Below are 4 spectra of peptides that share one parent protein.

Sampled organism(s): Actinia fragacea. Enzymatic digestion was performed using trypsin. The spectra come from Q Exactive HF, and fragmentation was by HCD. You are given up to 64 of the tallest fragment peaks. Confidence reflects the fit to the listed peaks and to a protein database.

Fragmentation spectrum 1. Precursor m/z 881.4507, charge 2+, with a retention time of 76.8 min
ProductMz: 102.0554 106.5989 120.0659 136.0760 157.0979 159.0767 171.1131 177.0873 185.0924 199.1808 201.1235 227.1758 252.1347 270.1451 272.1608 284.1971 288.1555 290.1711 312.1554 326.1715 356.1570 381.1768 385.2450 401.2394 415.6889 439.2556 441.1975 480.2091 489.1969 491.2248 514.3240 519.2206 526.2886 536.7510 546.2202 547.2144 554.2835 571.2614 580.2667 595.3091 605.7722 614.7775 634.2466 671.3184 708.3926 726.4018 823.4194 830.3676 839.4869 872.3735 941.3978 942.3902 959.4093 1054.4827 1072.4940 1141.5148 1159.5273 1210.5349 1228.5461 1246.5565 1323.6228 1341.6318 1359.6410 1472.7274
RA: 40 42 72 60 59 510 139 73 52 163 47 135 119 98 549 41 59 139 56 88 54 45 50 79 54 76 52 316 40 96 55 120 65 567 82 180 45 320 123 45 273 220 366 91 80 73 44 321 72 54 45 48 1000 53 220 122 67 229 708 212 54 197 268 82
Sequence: SPNGYDPVELSSLIIGT - secure
Peaks accounted for: y1-H2O at 102.0554, y1 at 120.0659, immonium Y at 136.0760, a2 at 157.0979, y2-H2O at 159.0767, internal IG at 171.1131, y2 at 177.0873, b2 at 185.0924, internal LI-CO at 199.1808, internal LS at 201.1235, internal LI at 227.1758, internal LSS-H2O at 270.1451, y3-H2O at 272.1608, internal IIG at 284.1971, internal LSS at 288.1555, y3 at 290.1711, internal DPV at 312.1554, internal PVE at 326.1715, b4 at 356.1570, y4-H2O at 385.2450, internal LSSL at 401.2394, internal PVEL at 439.2556, internal DPVE at 441.1975, a5 at 491.2248, b5 at 519.2206, internal PVELS at 526.2886, internal PNGYD at 547.2144, b6 at 634.2466, b8 at 830.3676, b9-H2O at 941.3978, b9-NH3 at 942.3902, b9 at 959.4093, b10-H2O at 1054.4827, b10 at 1072.4940, b11-H2O at 1141.5148, b11 at 1159.5273, b12-H2O at 1228.5461, b12 at 1246.5565, b13-H2O at 1341.6318, b13 at 1359.6410, b14 at 1472.7274

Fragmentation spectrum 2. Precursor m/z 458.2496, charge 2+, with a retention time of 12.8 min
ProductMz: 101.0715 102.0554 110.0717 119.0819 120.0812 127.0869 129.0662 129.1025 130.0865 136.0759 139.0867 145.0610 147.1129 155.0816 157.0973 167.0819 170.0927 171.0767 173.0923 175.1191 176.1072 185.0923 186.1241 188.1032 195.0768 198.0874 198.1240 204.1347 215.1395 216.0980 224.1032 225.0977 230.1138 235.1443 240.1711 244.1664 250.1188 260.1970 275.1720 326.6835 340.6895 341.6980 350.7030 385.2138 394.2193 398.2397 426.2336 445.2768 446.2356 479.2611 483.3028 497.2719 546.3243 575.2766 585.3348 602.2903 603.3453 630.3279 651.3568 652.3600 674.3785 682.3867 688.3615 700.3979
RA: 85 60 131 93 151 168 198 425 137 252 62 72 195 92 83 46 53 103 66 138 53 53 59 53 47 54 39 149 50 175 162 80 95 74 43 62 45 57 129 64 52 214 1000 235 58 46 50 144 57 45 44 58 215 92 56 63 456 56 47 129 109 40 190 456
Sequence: AGSPGTGLAGK - secure
Peaks accounted for: a2 at 101.0715, internal PG-CO at 127.0869, b2 at 129.0662, y1-H2O at 129.1025, y1-NH3 at 130.0865, internal GS at 145.0610, y1 at 147.1129, internal PG at 155.0816, internal SP-CO at 157.0973, internal SP-H2O at 167.0819, internal SP at 185.0923, y2-H2O at 186.1241, a3 at 188.1032, b3-H2O at 198.0874, y2 at 204.1347, b3 at 216.0980, y3 at 275.1720, y8-H2O++ at 341.6980, y8++ at 350.7030, y9-H2O++ at 385.2138, y9++ at 394.2193, internal PGTGL at 426.2336, y5 at 445.2768, internal PGTGLA at 497.2719, y6 at 546.3243, y7-H2O at 585.3348, y7 at 603.3453, y8-H2O at 682.3867, y8 at 700.3979

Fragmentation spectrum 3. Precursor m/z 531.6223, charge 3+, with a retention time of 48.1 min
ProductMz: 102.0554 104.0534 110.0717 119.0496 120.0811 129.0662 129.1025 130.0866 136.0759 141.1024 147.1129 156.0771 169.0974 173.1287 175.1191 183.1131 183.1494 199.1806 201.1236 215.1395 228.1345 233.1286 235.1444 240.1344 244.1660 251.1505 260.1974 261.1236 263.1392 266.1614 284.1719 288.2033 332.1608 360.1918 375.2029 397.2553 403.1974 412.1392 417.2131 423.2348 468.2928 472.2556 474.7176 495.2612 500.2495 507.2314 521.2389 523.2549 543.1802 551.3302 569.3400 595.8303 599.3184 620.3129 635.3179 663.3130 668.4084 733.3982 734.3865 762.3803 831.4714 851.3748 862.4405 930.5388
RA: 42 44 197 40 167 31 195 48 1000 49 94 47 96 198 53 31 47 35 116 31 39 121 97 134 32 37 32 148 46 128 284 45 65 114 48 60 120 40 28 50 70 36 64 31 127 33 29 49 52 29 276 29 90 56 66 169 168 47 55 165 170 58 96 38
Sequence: FPSAPYVYVTAIHK - secure
Peaks accounted for: immonium H at 110.0717, immonium F at 120.0811, y1-H2O at 129.1025, y1-NH3 at 130.0866, immonium Y at 136.0759, internal AP-CO at 141.1024, y1 at 147.1129, internal AP at 169.0974, internal VT-CO at 173.1287, internal VT-H2O at 183.1131, internal VT at 201.1236, internal PY-CO at 233.1286, internal YV-CO at 235.1444, internal IH at 251.1505, internal PY at 261.1236, internal YV at 263.1392, y2-H2O at 266.1614, y2 at 284.1719, b3 at 332.1608, internal PYV at 360.1918, a4 at 375.2029, y3 at 397.2553, b4 at 403.1974, internal TAIH at 423.2348, y4 at 468.2928, a5 at 472.2556, b5 at 500.2495, internal PYVY at 523.2549, y5-H2O at 551.3302, y5 at 569.3400, y10++ at 595.8303, a6 at 635.3179, b6 at 663.3130, y6 at 668.4084, a7 at 734.3865, b7 at 762.3803, y7 at 831.4714, y8 at 930.5388

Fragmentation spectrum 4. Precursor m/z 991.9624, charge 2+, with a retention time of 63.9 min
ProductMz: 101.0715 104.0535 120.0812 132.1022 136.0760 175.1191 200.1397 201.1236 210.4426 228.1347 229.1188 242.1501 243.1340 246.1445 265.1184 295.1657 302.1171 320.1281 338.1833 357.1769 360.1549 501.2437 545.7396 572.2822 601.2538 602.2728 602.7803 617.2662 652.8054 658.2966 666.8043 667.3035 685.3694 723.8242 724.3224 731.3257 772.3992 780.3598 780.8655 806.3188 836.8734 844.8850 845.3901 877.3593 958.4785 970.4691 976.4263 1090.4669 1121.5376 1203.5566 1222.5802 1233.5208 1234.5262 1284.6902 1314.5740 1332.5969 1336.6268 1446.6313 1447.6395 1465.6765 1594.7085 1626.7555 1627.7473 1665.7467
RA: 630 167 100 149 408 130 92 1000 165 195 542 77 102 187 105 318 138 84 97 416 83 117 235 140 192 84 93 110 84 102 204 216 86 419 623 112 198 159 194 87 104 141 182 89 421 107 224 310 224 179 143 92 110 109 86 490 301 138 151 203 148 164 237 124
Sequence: DIQPFDGHHDAVNIEYL - secure
Peaks accounted for: immonium Q at 101.0715, immonium F at 120.0812, y1 at 132.1022, immonium Y at 136.0760, a2 at 201.1236, b2 at 229.1188, y2 at 295.1657, b3 at 357.1769, internal PFD at 360.1549, b11++ at 617.2662, b12-NH3++ at 658.2966, b12++ at 666.8043, b12++ iso1 at 667.3035, b13++ at 723.8242, b13++ iso1 at 724.3224, b14++ at 780.3598, b14++ iso1 at 780.8655, b15++ at 844.8850, b15++ iso1 at 845.3901, b11 at 1233.5208, b11 iso1 at 1234.5262, b12-H2O at 1314.5740, b12 at 1332.5969, b13 at 1446.6313, b13 iso1 at 1447.6395, y14 at 1626.7555, y14 iso1 at 1627.7473

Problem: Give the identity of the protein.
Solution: Uncharacterized protein LOC116292207 (LOC116292207, A0A6P8HHL5, Actinia tenebrosa).

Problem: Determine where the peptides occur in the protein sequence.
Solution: AGSPGTGLAGK (111-121), FPSAPYVYVTAIHK (143-156), DIQPFDGHHDAVNIEYL (290-306), SPNGYDPVELSSLIIGT (663-679).

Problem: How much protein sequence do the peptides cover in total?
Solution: 9%, that is 59 of 679 residues.